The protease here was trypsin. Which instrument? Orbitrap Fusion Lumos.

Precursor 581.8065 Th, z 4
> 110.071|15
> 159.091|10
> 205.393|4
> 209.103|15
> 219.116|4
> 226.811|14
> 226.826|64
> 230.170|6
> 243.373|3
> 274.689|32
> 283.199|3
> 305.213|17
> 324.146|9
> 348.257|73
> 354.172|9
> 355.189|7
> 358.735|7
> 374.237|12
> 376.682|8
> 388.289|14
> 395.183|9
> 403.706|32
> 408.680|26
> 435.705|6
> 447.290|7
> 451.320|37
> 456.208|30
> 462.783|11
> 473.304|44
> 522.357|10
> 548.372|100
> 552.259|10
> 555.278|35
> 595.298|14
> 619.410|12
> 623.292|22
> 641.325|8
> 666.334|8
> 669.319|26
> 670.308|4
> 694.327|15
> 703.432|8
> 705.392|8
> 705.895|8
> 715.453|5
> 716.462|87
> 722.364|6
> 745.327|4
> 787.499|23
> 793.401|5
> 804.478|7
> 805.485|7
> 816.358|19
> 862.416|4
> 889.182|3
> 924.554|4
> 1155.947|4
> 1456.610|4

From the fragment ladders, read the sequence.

Precursor at m/z 581.8065 and 4+, hence neutral mass 2323.197 Da.

y series, C-terminal end first, starting from the mass of water plus a proton (19.018):
y1 451.320: +432.302 = K(+304.21)
y2 548.372: +97.052 = P
y3 619.410: +71.038 = A
y4 716.462: +97.052 = P
y5 787.499: +71.037 = A
y6 924.554: +137.055 = H
MH+ - last y ion: 1399.65 = an unassigned stretch

From the N-terminus, the b series, with one proton (1.007) as its origin:
b1 456.208: +455.201 = C(+47.98) with the terminal +304.21
b2 555.278: +99.070 = V
b3 669.319: +114.041 = N
b4 816.358: +147.039 = M(+15.99)

Between the cleavages of b 816.358 and y 924.554, by the precursor mass: 584.30 = an unassigned stretch

From these steps alone: (tmtpro)-C(triox)VNM(ox)[584.30 Da]HAPAPK(tmtpro).

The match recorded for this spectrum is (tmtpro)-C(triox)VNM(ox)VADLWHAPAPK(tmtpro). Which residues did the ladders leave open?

584.30 Da is VADLW, whose residues add up to 584.296.
The whole peptide comes to 2323.195 Da, against 2323.197 measured.

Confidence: probable
Ion assignments: 548.372 [y2], 716.462 [y4], 451.320 [y1], 555.278 [b2], 274.689 [y2²⁺], 456.208 [b1], 669.319 [b3], 787.499 [y5], 816.358 [b4], 305.213 [intact tag], 209.103 [internal HA], 110.071 [Imm-H], 619.410 [y3], 462.783 [y6²⁺], 552.259 [internal DLWH], 159.091 [Imm-W], 395.183 [internal WHA], 324.146 [internal WH], 705.895 [y10²⁺ isotope], 705.392 [y10²⁺], 641.325 [a3], 358.735 [y4²⁺], 924.554 [y6]